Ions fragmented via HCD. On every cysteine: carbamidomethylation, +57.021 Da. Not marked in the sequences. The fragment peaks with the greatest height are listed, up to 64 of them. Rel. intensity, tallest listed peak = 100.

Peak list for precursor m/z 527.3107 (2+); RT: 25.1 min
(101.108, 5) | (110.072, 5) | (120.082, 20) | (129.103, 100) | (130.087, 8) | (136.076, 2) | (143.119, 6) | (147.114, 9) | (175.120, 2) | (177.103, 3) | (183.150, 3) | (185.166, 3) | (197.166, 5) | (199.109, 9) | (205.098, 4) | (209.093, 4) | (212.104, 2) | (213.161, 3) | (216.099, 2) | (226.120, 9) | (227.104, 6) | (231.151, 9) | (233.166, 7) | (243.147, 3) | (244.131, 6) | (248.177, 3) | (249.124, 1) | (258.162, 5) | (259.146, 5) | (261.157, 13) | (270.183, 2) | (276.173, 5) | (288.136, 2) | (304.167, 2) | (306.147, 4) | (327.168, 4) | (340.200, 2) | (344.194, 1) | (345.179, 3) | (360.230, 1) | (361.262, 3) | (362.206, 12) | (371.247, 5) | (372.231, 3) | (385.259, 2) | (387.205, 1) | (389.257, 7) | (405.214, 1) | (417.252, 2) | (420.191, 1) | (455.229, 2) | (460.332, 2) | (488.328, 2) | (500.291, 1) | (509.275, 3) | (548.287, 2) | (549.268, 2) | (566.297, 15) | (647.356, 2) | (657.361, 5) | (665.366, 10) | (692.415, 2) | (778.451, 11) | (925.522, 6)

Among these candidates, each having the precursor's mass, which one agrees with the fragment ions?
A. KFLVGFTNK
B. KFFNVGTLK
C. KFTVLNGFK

Option A. b and y ions that find a matching peak: 12 for A, 4 for B and 4 for C.

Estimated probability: 99%
Matched peaks:
101.108 → a1
120.082 → immonium F
129.103 → y1-H2O
130.087 → y1-NH3
147.114 → y1
177.103 → int GF-CO
185.166 → int LV-CO
205.098 → int GF
213.161 → int LV
216.099 → int TN
243.147 → y2-H2O
244.131 → y2-NH3
248.177 → a2
249.124 → int FT
258.162 → b2-H2O
259.146 → b2-NH3
261.157 → y2
270.183 → int LVG
276.173 → b2
288.136 → int GFT-H2O
304.167 → int VGF
306.147 → int GFT
344.194 → y3-H2O
345.179 → y3-NH3
360.230 → int FLV
361.262 → a3
362.206 → y3
371.247 → b3-H2O
372.231 → b3-NH3
389.257 → b3
405.214 → int VGFT
417.252 → int FLVG
420.191 → int GFTN
460.332 → a4
488.328 → b4
509.275 → y4
548.287 → y5-H2O
549.268 → y5-NH3
566.297 → y5
647.356 → y6-H2O
665.366 → y6
692.415 → b6
778.451 → y7
925.522 → y8